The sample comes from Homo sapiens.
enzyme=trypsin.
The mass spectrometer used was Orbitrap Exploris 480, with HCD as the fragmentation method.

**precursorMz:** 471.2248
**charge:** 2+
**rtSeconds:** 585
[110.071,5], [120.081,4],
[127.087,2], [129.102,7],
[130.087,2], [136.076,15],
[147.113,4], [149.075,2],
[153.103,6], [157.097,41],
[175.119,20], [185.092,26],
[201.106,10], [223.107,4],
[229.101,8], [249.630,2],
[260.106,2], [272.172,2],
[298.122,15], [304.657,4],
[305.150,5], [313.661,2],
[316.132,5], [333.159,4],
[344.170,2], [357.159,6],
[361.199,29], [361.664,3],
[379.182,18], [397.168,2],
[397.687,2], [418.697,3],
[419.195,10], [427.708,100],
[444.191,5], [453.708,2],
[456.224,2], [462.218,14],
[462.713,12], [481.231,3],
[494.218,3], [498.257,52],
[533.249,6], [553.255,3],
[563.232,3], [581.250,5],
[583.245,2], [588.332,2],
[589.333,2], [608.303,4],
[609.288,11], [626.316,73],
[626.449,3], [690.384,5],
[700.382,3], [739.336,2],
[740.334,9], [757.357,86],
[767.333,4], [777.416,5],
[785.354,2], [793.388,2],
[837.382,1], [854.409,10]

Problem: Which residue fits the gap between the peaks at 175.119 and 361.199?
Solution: A difference of 186.080 is observed; it matches tryptophan (W), residue mass 186.079.

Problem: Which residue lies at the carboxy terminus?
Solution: Arginine, written R.

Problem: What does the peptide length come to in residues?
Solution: Peptide length = 7 residues.

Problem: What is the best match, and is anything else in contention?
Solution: SPMQHWR (prob. 0.99)

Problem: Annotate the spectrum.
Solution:
110.071: immonium H
157.097: a2
175.119: y1
185.092: b2
201.106: PM-CO internal
229.101: PM internal
260.106: MQ internal
298.122: b3-H2O
305.150: y4-NH3^2+
313.661: y4^2+
316.132: b3
344.170: y2-NH3
357.159: PMQ internal
361.199: y2
379.182: y5^2+
397.168: MQH internal
419.195: y6-NH3^2+
427.708: y6^2+
444.191: b4
462.218: precursor-H2O^2+
462.713: precursor-NH3^2+
481.231: y3-NH3
494.218: PMQH internal
498.257: y3
553.255: a5
581.250: b5
583.245: MQHW internal
608.303: y4-H2O
609.288: y4-NH3
626.316: y4
739.336: a6
740.334: y5-NH3
757.357: y5
767.333: b6
837.382: y6-NH3
854.409: y6